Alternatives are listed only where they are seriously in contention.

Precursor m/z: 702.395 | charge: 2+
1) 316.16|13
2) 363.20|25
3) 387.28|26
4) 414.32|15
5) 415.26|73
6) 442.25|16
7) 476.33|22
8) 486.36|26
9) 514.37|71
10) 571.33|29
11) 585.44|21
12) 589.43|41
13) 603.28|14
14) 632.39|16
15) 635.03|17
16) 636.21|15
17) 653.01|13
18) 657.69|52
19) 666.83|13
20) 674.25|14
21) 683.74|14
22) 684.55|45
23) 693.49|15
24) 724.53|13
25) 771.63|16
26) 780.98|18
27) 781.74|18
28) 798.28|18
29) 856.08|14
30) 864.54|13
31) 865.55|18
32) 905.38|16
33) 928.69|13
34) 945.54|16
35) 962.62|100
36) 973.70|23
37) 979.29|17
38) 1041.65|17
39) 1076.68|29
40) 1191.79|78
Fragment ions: {"y3+ +TDK": 363.20, "y4+ +I": 476.33, "y5+ +L": 589.43, "y7+ +YI": 865.55, "y8+ +P": 962.62, "y9+ +N": 1076.68, "y10+ +D": 1191.79, "y11++ +L": 653.01, "b4+": 442.25, "b8+": 928.69, "b9+ +I": 1041.65, "y5-H2O+": 571.33, "y8-NH3+": 945.54, "a4+": 414.32, "precursor-H2O++": 693.49}
Best match: VLDNPYILITDK - 99%
Modified residues: none; Formula: C65H106N14O20; Calculated mass: 1402.7708 Da; Intensity explained: 43%; Bonds covered: 8 of 11; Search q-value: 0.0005; Neutral mass: 1402.775 Da; Specificity: one end was not made by the enzyme

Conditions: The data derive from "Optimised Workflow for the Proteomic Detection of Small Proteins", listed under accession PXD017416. Species sampled: Bacillus subtilis subsp. subtilis str. 168. Recorded for this sample: strain: 168 trp+; material: cells (intracellular proteins); extract: Lys-C digest; method: LTQ Orbitrap Elite, CID. Note that fragmentation was by CID. Low-resolution MS/MS; allow 0.5 m/z on fragment masses.